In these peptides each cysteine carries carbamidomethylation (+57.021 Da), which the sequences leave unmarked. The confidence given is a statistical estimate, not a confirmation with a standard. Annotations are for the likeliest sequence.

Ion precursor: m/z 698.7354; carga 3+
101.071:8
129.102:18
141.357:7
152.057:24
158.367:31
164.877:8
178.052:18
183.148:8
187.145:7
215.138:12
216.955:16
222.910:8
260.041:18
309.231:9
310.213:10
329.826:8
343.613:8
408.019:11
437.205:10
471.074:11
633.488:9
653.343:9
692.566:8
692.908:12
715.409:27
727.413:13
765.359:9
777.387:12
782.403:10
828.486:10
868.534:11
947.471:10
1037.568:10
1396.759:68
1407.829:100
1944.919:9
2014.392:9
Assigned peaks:
715.409,y6
828.486,y7 +L
1407.829,y12
129.102,y1-18
101.071,immonium Q
Proposed peptide: SGSQLTIPQQLILPDTVRK
Chance of being right: 60%

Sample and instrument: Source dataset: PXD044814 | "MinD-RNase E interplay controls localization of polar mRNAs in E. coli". Derived from Escherichia coli. Conditions of this sample: strain: chi1488 (minicell-producing); material: minicells (cell poles); extract: anti-GFP pull-down of MS2-GFP-bound RNA, on-bead tryptic digest. Protein digestion was performed with trypsin. Instrument | Q Exactive Plus. The peak lists were processed by MaxQuant, which moves fragments of known charge to their 1+ m/z.